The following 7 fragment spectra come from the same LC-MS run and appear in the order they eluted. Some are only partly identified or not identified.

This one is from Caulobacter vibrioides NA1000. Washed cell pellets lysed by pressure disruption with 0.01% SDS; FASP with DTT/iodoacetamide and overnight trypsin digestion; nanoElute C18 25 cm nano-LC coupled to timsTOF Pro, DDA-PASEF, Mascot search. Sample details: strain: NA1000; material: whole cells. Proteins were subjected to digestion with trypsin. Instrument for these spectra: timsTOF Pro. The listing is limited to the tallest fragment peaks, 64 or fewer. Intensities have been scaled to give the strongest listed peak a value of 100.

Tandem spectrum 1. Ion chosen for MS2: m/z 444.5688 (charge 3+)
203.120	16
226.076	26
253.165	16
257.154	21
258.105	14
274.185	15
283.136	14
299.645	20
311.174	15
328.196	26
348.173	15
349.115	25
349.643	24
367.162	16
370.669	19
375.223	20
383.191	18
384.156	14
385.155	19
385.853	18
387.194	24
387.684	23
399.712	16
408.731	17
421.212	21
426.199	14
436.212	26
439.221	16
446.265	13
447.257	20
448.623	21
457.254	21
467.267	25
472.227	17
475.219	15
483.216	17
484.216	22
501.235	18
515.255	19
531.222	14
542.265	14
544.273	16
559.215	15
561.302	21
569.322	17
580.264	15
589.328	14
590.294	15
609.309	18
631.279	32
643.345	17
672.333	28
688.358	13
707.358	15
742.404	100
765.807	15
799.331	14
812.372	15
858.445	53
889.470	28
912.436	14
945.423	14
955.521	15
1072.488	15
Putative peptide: KGAADFVT[Dehydrated]NADIK
Assignment confidence: fairly confident, 85%
Close rivals: something unlisted (doubtful, 15%)
Theoretical neutral mass: 1330.6881 Da | Organism: Caulobacter vibrioides
Fragment assignments:
* 742.404 = y7
* 672.333 = b7-NH3
* 889.470 = y8
* 328.196 = b4
* 375.223 = y3
* 643.345 = y6
* 590.294 = b6
* 1072.488 = b11
* 311.174 = b4-NH3
* 426.199 = b5-NH3
* 446.265 = y4

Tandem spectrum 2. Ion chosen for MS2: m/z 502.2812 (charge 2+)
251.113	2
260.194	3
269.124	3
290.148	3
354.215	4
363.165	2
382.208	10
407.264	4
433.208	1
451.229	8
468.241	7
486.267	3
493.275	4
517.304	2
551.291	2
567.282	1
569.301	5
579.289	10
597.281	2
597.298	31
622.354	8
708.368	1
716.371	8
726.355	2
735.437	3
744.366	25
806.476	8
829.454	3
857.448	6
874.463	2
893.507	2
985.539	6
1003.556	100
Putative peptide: QS[Dehydrated]AISQFLK
Assignment confidence: leaning, 70%
Close rivals: something unlisted (doubtful, 30%)
Fragment assignments:
* 1003.556 = precursor
* 597.298 = b6
* 744.366 = b7
* 382.208 = b4
* 579.289 = b6-H2O
* 716.371 = a7
* 622.354 = y5
* 451.229 = b5-H2O
* 806.476 = y7
* 857.448 = b8
* 569.301 = a6
* 354.215 = a4
* 407.264 = y3
* 493.275 = precursor-H2O^2+
* 260.194 = y2
* 735.437 = y6
* 269.124 = b3
* 829.454 = a8
* 726.355 = b7-H2O
* 251.113 = b3-H2O
* 363.165 = SQF internal

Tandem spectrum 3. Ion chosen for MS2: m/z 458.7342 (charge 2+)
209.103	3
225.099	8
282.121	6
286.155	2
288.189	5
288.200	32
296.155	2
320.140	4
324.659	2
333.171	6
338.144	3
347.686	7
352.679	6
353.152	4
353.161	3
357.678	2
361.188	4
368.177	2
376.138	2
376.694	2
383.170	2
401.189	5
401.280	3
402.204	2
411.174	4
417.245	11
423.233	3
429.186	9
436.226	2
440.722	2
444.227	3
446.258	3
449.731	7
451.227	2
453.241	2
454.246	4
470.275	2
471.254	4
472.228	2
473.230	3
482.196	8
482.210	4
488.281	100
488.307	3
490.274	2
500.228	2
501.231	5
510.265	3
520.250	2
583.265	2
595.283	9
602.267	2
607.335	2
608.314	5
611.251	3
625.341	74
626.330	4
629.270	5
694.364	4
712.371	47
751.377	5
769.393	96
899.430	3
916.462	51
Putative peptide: FGSHAELR
Assignment confidence: confident, 99%
Theoretical neutral mass: 915.4563 Da | Organism: Caulobacter vibrioides | Cleavage: one end was not made by the enzyme
Fragment assignments:
* 488.281 = y4
* 769.393 = y7
* 625.341 = y5
* 916.462 = precursor
* 712.371 = y6
* 288.200 = y2
* 417.245 = y3
* 429.186 = b4
* 225.099 = SH internal
* 449.731 = precursor-H2O^2+
* 347.686 = y6-H2O^2+
* 282.121 = GSH internal
* 629.270 = b6
* 401.189 = a4
* 751.377 = y7-H2O
* 608.314 = y5-NH3
* 482.210 = b5-H2O
* 411.174 = b4-H2O
* 694.364 = y6-H2O
* 471.254 = y4-NH3
* 611.251 = b6-H2O
* 338.144 = HAE internal
* 209.103 = HA internal
* 451.227 = HAEL internal
* 470.275 = y4-H2O
* 607.335 = y5-H2O
* 500.228 = b5
* 472.228 = a5

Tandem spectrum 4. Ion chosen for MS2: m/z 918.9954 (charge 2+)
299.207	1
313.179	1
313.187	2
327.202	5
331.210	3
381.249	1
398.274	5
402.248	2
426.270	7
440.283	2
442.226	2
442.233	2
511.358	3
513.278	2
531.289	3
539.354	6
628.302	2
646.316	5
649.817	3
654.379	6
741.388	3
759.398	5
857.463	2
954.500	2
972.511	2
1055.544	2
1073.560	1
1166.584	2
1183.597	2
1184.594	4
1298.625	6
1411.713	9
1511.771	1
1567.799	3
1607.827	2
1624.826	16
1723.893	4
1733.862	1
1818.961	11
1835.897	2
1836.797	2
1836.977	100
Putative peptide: no confident match

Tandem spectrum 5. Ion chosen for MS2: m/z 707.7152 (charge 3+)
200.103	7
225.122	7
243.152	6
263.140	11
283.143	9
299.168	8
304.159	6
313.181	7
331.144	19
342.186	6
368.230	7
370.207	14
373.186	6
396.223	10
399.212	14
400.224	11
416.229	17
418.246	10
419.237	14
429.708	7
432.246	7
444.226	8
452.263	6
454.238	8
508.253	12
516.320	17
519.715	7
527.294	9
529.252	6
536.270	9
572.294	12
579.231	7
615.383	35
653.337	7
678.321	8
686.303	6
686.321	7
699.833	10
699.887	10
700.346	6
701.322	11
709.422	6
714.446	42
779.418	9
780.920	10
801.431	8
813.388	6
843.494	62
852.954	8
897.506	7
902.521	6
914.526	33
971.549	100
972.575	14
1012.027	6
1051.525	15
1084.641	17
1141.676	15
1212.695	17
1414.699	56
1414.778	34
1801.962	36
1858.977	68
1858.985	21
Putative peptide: VYGPFANEELVGQGLKPFR
Assignment confidence: tentative, 45%
Close rivals: something unlisted (tentative, 55%)
Fragment assignments:
* 1801.962 = y16
* 1858.985 = y17
* 419.237 = y3
* 263.140 = b2
* 779.418 = y14^2+
* 852.954 = y15^2+
* 902.521 = y8

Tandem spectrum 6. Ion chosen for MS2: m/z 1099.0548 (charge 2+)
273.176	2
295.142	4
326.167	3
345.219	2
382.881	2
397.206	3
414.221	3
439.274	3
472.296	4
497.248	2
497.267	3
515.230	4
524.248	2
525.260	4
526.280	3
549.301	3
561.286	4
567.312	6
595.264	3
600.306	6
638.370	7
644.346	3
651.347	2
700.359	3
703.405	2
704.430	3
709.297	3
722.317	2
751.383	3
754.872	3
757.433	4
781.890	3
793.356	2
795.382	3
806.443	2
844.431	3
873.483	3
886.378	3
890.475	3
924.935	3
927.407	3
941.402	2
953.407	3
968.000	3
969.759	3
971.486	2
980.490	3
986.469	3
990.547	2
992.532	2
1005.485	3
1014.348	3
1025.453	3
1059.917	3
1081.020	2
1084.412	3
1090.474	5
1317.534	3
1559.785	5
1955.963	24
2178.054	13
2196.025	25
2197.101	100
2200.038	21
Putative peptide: AGIPVEAPAWSLN[Deamidated]QLC[Carbamidomethyl]GSGLR
Assignment confidence: doubtful, 35%
Close rivals: AGIPVEAPAWSLNQ[Deamidated]LC[Carbamidomethyl]GSGLR (doubtful, 25%); something unlisted (tentative, 40%)
Too few site-determining ions to place the modification firmly.
Fragment assignments (first sequence):
* 2197.101 = precursor
* 1955.963 = y18
* 567.312 = b6
* 1559.785 = y14
* 1005.485 = y9
* 549.301 = b6-H2O
* 992.532 = b10
* 345.219 = y3
* 806.443 = b9

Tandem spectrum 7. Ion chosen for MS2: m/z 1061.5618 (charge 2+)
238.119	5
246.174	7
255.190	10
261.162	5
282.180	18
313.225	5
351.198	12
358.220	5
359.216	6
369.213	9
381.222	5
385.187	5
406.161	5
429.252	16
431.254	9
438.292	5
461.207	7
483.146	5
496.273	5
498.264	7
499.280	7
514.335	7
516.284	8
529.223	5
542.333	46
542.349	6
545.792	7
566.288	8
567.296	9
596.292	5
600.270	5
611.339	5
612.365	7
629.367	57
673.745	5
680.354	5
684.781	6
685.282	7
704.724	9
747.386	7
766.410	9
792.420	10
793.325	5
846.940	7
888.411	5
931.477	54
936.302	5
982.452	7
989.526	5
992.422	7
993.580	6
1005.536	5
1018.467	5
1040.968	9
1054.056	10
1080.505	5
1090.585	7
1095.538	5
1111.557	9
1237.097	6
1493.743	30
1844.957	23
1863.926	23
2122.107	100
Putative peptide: FLPALSPATLQ[Deamidated]SESLGQSFK
Assignment confidence: tentative, 55%
Close rivals: something unlisted (tentative, 45%)
Fragment assignments:
* 2122.107 = precursor
* 629.367 = b6
* 931.477 = y18^2+
* 542.333 = b5
* 1493.743 = y14
* 1844.957 = y18-NH3
* 282.180 = LPA internal
* 429.252 = b4
* 766.410 = y7
* 369.213 = PALS internal
* 566.288 = y5
* 747.386 = y14^2+
* 993.580 = b10-H2O
* 261.162 = b2